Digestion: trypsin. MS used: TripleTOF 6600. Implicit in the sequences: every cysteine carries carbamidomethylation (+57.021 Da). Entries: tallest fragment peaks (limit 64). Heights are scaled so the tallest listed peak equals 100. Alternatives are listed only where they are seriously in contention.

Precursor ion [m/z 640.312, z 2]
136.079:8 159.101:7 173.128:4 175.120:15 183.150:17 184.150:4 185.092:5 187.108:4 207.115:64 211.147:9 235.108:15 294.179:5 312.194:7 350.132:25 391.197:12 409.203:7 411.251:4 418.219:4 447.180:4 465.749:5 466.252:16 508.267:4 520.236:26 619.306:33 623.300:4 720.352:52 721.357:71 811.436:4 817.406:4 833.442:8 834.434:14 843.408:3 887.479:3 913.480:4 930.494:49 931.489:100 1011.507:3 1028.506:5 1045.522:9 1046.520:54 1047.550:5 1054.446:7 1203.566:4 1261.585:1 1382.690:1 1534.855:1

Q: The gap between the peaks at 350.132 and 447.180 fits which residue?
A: A difference of 97.048 is observed; it matches proline (P), residue mass 97.053.

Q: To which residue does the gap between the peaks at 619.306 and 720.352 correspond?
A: A difference of 101.046 is observed; it matches threonine (T), residue mass 101.048.

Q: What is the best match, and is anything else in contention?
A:
* SFDPITVETDR	99%

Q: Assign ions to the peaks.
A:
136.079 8 unassigned
159.101 7 unassigned
173.128 4 unassigned
175.120 15 y1
183.150 17 unassigned
184.150 4 unassigned
185.092 5 unassigned
187.108 4 unassigned
207.115 64 a2
211.147 9 unassigned
235.108 15 b2
294.179 5 int. PIT-H2O
312.194 7 int. PIT
350.132 25 b3
391.197 12 y3
409.203 7 unassigned
411.251 4 unassigned
418.219 4 unassigned
447.180 4 b4
465.749 5 y8(2+)
466.252 16 unassigned
508.267 4 unassigned
520.236 26 y4
619.306 33 y5
623.300 4 unassigned
720.352 52 y6
721.357 71 unassigned
811.436 4 unassigned
817.406 4 unassigned
833.442 8 y7
834.434 14 unassigned
843.408 3 unassigned
887.479 3 unassigned
913.480 4 y8-NH3
930.494 49 y8
931.489 100 unassigned
1011.507 3 unassigned
1028.506 5 y9-NH3
1045.522 9 y9
1046.520 54 unassigned
1047.550 5 unassigned
1054.446 7 unassigned
1203.566 4 unassigned
1261.585 1 unassigned
1382.690 1 unassigned
1534.855 1 unassigned

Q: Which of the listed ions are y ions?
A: y1, y3, y4, y5, y6, y7, y8 and y9.